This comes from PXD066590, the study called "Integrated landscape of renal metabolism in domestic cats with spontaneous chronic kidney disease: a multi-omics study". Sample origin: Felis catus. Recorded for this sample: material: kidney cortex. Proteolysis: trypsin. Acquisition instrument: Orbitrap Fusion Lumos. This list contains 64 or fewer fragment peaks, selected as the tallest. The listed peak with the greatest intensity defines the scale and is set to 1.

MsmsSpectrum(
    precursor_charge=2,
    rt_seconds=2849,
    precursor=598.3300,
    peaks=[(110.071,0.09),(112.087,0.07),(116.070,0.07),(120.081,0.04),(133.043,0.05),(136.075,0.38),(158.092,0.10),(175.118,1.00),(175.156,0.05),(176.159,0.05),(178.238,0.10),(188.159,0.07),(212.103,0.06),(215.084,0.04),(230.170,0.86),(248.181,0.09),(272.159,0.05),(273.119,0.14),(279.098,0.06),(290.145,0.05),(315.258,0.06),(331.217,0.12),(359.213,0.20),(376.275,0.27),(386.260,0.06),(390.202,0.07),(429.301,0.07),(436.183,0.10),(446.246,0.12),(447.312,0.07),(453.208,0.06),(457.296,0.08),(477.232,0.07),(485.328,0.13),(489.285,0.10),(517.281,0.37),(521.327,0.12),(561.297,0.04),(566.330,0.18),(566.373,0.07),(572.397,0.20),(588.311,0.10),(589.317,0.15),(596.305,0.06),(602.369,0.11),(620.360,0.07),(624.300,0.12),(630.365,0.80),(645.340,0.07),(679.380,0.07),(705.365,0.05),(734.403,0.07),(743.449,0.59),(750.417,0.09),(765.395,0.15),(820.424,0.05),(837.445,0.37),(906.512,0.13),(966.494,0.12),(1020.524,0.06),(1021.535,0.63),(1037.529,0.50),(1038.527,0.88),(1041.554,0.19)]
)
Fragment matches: 175.118 = y1; 290.145 = y2; 453.208 = y3; 679.380 = y5; 750.417 = y6; 837.445 = y7; 359.213 = b1; 446.246 = b2; 517.281 = b3; 630.365 = b4; 743.449 = b5; 906.512 = b6; 1021.535 = b7; 158.092 = y1-NH3; 273.119 = y2-NH3; 436.183 = y3-NH3; 820.424 = y7-NH3; 331.217 = a1; 489.285 = a3; 602.369 = a4; 272.159 = internal SAL; 279.098 = internal YD; 112.087 = R-NH3 immonium; 136.075 = Y immonium; 230.170 = intact tag
Best match: (tmt)-ESALLYDR
Estimated confidence: high
PTMs: a TMT 6/10/11-plex tag on the N-terminus; Precursor mass error: +0.6 ppm; Intensity explained: 58%; Backbone bonds with an ion: 7 of 7; Protein: Aminopeptidase N (ANPEP, P79171); Residues: 363-370; Protein's organism: Felis catus; Residues the ladder does not order: none